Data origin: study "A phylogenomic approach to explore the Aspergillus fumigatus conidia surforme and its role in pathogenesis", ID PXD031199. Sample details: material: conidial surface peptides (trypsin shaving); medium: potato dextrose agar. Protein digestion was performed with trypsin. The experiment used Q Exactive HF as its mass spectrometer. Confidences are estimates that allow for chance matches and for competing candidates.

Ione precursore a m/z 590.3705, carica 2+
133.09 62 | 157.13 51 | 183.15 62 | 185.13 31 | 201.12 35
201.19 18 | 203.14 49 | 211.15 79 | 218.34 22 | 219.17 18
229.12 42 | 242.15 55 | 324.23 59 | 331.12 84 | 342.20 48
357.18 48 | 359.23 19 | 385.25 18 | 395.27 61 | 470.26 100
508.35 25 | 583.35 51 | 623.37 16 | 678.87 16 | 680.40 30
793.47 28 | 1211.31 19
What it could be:
#1 LDLQIPIIAIA, firm, 99%
Modifications: none | Share of listed intensity explained: 53% | Peptide ends: one end was not made by the enzyme
Peak assignments: b4 470.26 | PIIA internal 395.27 | IPI internal 324.23 | b5 583.35 | y2 203.14 | b3 342.20 | DLQ internal 357.18 | b2 229.12 | a2 201.12 | y2-H2O 185.13 | b6 680.40 | b7 793.47 | PIIAI internal 508.35